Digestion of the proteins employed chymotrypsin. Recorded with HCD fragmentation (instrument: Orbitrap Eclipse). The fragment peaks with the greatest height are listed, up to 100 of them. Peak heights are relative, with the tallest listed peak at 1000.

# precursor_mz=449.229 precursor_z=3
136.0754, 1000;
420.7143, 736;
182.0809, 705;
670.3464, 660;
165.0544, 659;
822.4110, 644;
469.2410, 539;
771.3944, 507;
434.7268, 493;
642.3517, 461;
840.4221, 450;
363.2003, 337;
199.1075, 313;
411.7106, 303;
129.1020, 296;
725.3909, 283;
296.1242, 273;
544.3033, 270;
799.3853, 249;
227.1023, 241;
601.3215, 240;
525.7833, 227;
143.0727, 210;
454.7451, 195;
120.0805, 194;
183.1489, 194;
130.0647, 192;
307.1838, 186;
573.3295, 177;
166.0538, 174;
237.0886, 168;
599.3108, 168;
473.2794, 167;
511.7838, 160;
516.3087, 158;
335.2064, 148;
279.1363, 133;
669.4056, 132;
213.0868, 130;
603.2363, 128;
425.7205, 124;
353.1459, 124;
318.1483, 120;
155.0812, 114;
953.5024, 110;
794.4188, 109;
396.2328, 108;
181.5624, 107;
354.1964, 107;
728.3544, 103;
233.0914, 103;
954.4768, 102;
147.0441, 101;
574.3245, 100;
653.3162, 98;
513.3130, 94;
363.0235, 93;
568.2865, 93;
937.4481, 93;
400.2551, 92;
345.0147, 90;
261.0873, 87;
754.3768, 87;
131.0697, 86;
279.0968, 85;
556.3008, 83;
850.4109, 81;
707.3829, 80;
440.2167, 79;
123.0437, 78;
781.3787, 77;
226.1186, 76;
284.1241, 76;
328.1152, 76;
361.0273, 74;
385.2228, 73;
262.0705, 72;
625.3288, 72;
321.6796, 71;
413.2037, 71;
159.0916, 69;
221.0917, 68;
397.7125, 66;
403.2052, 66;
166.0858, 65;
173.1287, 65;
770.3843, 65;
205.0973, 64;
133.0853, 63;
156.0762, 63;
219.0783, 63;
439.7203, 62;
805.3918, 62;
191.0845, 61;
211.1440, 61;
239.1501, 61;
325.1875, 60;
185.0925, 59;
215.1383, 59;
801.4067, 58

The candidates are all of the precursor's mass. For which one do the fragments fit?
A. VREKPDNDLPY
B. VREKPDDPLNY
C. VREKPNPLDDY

B, that is, VREKPDDPLNY.

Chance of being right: 0.99
Fragment annotation: b2-NH3²⁺ at 120.0805; immonium Y at 136.0754; y1 at 182.0809; b2-NH3 at 239.1501; y2-NH3 at 279.0968; y2 at 296.1242; int PLN at 325.1875; int PDD at 328.1152; b6-H2O²⁺ at 354.1964; b6²⁺ at 363.2003; b3 at 385.2228; b7-H2O²⁺ at 411.7106; b7²⁺ at 420.7143; int DPLN at 440.2167; b8²⁺ at 469.2410; b4 at 513.3130; b9²⁺ at 525.7833; b6-H2O at 707.3829; b6 at 725.3909; b7-H2O at 822.4110; b7 at 840.4221